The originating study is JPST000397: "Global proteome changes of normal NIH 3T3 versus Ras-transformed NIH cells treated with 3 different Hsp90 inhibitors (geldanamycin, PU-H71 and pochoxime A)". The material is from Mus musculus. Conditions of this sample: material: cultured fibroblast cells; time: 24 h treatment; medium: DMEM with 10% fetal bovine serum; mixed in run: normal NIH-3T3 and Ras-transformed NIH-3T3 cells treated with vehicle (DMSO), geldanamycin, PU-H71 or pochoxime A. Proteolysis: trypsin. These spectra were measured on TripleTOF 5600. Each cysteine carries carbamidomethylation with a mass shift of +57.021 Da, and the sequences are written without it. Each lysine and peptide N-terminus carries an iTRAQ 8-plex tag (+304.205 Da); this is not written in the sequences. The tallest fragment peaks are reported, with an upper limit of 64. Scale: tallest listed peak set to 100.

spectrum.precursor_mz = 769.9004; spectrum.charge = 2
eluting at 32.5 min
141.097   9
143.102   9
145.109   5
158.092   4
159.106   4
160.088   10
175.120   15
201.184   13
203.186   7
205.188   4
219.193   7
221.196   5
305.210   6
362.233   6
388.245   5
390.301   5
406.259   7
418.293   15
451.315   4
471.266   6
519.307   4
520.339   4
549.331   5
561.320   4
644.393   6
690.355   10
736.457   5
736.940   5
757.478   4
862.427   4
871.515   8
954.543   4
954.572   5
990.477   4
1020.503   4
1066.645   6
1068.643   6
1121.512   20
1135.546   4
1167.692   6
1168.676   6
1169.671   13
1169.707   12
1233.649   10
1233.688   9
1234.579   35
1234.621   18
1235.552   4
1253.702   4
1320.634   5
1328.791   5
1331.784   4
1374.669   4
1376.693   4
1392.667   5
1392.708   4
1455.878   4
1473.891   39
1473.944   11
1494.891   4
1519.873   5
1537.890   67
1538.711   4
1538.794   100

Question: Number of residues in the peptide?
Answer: The peptide has 10 residues.

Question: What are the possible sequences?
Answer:
1. LMQGDEICLR: 0.99

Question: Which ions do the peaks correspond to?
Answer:
158.092  y1-NH3
175.120  y1
390.301  a1
418.293  b1
549.331  b2
561.320  y4
690.355  y5
990.477  y8
1121.512  y9
1234.579  b8-NH3
1538.794  prec

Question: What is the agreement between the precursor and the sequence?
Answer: Taking 769.9022 as the calculated m/z, the error equals -2.4 ppm.

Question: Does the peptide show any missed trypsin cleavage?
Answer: No missed cleavages.

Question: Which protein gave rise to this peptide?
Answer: Regulator of nonsense transcripts 1 (Upf1, Q9EPU0), residues 362 to 371.

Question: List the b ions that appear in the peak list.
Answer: b1 and b2.